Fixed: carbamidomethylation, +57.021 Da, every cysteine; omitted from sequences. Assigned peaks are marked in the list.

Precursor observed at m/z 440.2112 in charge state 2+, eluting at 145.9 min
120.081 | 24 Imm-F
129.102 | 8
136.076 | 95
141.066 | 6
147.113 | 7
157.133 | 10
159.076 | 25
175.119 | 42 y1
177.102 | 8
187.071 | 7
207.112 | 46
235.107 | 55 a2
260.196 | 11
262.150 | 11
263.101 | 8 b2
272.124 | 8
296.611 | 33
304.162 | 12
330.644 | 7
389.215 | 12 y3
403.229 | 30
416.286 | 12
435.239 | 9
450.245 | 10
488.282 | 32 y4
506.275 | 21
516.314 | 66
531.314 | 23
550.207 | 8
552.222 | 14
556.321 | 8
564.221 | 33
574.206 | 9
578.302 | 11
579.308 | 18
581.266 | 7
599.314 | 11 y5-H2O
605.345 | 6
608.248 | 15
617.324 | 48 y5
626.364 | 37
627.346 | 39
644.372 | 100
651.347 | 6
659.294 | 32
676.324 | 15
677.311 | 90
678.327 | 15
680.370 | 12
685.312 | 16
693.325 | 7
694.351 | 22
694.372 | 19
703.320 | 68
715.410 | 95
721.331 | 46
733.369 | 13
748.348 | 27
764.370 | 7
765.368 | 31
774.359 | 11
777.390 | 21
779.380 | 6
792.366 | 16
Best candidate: DFEVVDR 0.90
Molecular formula: C38H58N10O14
Monoisotopic mass: 878.4134 Da
Bonds covered: 4 of 6
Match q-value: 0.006
Order not fixed by the main ion series: D1-F2, V5-D6

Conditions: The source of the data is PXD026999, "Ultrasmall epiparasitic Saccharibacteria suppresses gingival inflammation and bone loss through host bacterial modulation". The sample material stems from Schaalia odontolytica. Protein cleavage by trypsin. Instrument for these spectra: Orbitrap Fusion.